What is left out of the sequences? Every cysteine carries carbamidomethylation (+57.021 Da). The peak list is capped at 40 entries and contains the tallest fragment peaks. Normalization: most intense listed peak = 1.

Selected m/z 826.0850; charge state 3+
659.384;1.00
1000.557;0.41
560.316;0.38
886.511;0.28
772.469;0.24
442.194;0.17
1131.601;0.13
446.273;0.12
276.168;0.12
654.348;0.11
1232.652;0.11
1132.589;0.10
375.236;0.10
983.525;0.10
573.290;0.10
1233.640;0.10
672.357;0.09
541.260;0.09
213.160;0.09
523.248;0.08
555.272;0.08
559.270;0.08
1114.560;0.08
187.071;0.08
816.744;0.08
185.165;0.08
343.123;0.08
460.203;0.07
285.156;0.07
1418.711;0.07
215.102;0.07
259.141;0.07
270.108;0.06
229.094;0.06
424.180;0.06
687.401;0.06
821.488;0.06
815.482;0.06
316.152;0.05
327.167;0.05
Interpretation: VDTGSVLVESAGETMNNIVNAVTR (prob. 99%)
Chemical formula: C102H174N30O39S | Intensity explained: 82% | Backbone bonds with an ion: 16 of 23 | Neutral mass: 2475.233 Da | Residues the ladder does not order: V1-D2, G4-S5, V8-A11, G12-E13, T23-R24
Peak identities:
ion	m/z
y2+	276.168
y3+	375.236
y4+	446.273
y5+	560.316
y6+	659.384
y7+	772.469
y8+	886.511
y9+	1000.557
y10+	1131.601
y11+	1232.652
y13+	1418.711
b2+	215.102
b3+	316.152
b5+	460.203
b6+	559.270
b7+	672.357
y2-NH3+	259.141
y9-NH3+	983.525
y10-NH3+	1114.560
b5-H2O+	442.194
b6-H2O+	541.260
b7-H2O+	654.348
int VL-CO	185.165
int GE	187.071
int VL	213.160
int NN	229.094
int VNA	285.156

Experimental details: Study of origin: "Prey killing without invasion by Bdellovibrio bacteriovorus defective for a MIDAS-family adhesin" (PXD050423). The digest was prepared with trypsin. The fragmentation method was HCD, and the measurements were made on Q Exactive.